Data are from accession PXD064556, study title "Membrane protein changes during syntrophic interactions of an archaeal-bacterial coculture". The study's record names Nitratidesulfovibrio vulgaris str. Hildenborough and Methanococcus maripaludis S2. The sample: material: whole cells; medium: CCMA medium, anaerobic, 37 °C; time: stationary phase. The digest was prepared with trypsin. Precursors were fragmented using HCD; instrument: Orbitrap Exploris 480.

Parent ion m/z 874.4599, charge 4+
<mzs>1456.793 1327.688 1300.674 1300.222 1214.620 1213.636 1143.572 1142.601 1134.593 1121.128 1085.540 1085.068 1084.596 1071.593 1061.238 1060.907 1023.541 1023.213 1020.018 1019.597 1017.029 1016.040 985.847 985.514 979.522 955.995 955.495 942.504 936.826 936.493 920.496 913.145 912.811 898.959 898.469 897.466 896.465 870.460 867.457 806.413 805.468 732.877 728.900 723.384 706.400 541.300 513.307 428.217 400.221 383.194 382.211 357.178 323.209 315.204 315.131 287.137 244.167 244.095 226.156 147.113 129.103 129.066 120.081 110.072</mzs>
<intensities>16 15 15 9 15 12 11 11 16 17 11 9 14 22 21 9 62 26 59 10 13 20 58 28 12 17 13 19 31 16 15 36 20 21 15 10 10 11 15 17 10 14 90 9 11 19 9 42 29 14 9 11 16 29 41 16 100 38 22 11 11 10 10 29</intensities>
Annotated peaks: 147.11 -> y1, 244.17 -> y2, 315.20 -> y3, 706.40 -> y6, 805.47 -> y7, 920.50 -> y8, 1134.59 -> y10, 1456.79 -> y13, 728.90 -> y13++, 942.50 -> y17++, 1016.04 -> y18++, 723.38 -> y19+++, 912.81 -> y24+++, 936.49 -> y25+++, 985.51 -> y26+++, 1023.21 -> y27+++, 1060.91 -> y28+++, 129.07 -> b2, 244.10 -> b3, 315.13 -> b4, 428.22 -> b5, 541.30 -> b6, 896.47 -> b9, 1327.69 -> b13, 732.88 -> b14++, 806.41 -> b15++, 898.96 -> b17++, 955.50 -> b18++, 1020.02 -> b19++, 129.10 -> y1-H2O, 226.16 -> y2-H2O, 287.14 -> a4, 400.22 -> a5, 513.31 -> a6, 323.21 -> PPK internal, 357.18 -> GDAL internal, 110.07 -> immonium H, 120.08 -> immonium F, 897.47 -> b9 13C, 913.15 -> y24+++ 13C, 936.83 -> y25+++ 13C, 956.00 -> b18++ 13C, 985.85 -> y26+++ 13C, 1023.54 -> y27+++ 13C, 1061.24 -> y28+++ 13C
Possible identities:
1. AGDALLFAHGFNIHFGQIEPPKDVDVFMIAPK (secure, 99%)
Elemental formula: C164H244N40O43S | Calculated monoisotopic mass: 3493.7857 Da | Intensity explained: 82% | Bond coverage: 21 of 31 | Neutral mass: 3493.810 Da | Order not shown by the fragments: A1-G2, G10-I13, G16-Q17, P20-K22, D23-V24, F27-I29